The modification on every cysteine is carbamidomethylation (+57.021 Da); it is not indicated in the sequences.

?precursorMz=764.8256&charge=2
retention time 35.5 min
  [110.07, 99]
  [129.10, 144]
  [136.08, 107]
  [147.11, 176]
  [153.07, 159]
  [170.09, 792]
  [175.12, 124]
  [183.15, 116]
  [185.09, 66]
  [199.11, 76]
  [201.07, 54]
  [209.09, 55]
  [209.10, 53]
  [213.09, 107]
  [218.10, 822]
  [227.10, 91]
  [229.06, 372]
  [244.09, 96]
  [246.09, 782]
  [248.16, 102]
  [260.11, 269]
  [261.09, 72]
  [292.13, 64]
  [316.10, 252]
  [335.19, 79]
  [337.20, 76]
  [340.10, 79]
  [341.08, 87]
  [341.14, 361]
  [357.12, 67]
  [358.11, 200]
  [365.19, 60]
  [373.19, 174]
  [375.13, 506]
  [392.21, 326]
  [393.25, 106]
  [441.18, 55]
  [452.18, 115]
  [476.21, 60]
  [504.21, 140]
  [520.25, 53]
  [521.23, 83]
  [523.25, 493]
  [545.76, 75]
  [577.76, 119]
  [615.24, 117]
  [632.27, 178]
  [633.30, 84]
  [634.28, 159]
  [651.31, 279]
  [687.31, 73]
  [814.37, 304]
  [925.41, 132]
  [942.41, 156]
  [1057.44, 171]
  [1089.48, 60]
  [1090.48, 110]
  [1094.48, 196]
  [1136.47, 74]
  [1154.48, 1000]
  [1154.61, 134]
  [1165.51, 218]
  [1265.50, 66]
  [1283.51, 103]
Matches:
1) NMEPDQYQMGSTK | high
Chemical formula: C62H97N17O24S2
Theoretical neutral mass: 1527.6334 Da
Precursor error: +2.1 ppm
Intensity explained: 57%
Cleavages seen: 9 of 12
Taxon: Homo sapiens
Neutral mass: 1527.637 Da
Ions assigned: y1-H2O = 129.10 | imm. Y = 136.08 | y1 = 147.11 | int PD-CO = 185.09 | int EP-CO = 199.11 | int EP-H2O = 209.09 | int PD = 213.09 | a2 = 218.10 | int EP = 227.10 | b2-NH3 = 229.06 | int DQ = 244.09 | b2 = 246.09 | y2 = 248.16 | int QM = 260.11 | int ME = 261.09 | int QY = 292.13 | y3 = 335.19 | int PDQ = 341.14 | b3-H2O = 357.12 | b3-NH3 = 358.11 | b3 = 375.13 | y4 = 392.21 | int PDQY = 504.21 | y5 = 523.25 | y10++ = 577.76 | int PDQYQ = 632.27 | y6-H2O = 633.30 | y6-NH3 = 634.28 | y6 = 651.31 | y7 = 814.37 | y8-NH3 = 925.41

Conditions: Sample organism: Homo sapiens. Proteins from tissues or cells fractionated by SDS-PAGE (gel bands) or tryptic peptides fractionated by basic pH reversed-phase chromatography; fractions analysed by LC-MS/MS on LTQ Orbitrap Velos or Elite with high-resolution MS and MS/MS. Sample details: clinical group: histologically normal; time: adult; material: CD8+ T cells; extract: basic reversed-phase peptide fractionation; method: basic reversed-phase fractionation, LTQ Orbitrap Elite; fraction: 19. Fragmentation was done with HCD.